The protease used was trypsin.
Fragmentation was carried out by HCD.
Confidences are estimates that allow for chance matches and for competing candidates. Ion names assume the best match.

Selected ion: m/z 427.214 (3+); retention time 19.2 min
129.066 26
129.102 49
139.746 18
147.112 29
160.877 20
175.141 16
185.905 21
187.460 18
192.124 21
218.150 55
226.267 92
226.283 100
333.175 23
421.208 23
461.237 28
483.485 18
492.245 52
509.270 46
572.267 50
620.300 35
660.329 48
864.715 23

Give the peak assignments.
147.112 is y(1) +K, 218.150 is y(2) +A, 333.175 is y(3) +D, 461.237 is y(4) +Q, 660.329 is y(6) +AQ, 421.208 is b(3) +KYE, 492.245 is b(4) +A, 620.300 is b(5) +Q, 129.102 is y(1)-H2O, 572.267 is y(5)-NH3

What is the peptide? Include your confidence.
1) KYEAQAQQDAK (99%)

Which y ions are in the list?
y1, y2, y3, y4 and y6.

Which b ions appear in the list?
b3, b4 and b5.

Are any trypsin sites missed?
No cut occurred after K1, so the count is 1.